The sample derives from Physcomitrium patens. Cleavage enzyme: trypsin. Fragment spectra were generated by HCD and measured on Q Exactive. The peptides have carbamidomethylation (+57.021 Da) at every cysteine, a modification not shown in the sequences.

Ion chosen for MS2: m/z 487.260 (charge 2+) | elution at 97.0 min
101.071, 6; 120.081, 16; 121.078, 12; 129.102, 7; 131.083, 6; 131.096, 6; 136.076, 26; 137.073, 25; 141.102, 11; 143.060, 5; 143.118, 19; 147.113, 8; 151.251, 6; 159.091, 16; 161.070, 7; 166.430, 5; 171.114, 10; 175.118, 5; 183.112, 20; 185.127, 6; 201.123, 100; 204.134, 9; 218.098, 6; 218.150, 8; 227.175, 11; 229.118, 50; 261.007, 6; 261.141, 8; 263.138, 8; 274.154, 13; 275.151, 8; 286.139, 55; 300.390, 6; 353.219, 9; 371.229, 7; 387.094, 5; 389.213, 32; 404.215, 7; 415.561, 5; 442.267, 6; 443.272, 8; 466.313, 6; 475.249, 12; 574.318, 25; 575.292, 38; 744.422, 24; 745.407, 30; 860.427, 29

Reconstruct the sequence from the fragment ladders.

The precursor's neutral mass is 972.505 Da, given m/z 487.260 and charge 2+.

The y ladder begins at 19.018 (water plus a proton) and is read from the C-terminus:
y1 147.113: +128.095 = K
y2 204.134: +57.021 = G
y4 389.213: +185.079 = a gap that could be A + N, or G + Q
y5 575.292: +186.079 = W
y7 745.407: +170.115 = a gap that could be A + V, or G + L/I
y8 860.427: +115.020 = D
Remaining mass between the last y ion and MH+: 113.09 = L/I

b ladder from the N-terminus, baseline proton = 1.007:
b2 229.118: +228.111 = a gap that could be D + L/I, or E + V, or M + P
b3 286.139: +57.021 = G

From b 286.139, y 575.292 and the neutral mass: 113.09 = L/I

Result: LDGLW<185.079>GK, incomplete where a mass is shown. I and L are not distinguished.

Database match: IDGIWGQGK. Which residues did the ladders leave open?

GQ accounts for the 185.079 gap (calc. 185.080).
The whole peptide comes to 972.503 Da, against 972.505 measured.

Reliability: high, 99%
Matched peaks: 201.123 [a2]; 286.139 [b3]; 229.118 [b2]; 575.292 [y5]; 389.213 [y4]; 745.407 [y7]; 860.427 [y8]; 143.118 [int. GI-28]; 159.091 [immonium W]; 171.114 [int. GI]; 204.134 [y2]; 147.113 [y1]; 129.102 [y1-18]; 101.071 [immonium Q]
Probably mixed in: DLGIVAGEAK (2+), giving 218.150 [y2]; 404.215 [y4]; 475.249 [y5]; 574.318 [y6]; 744.422 [y8]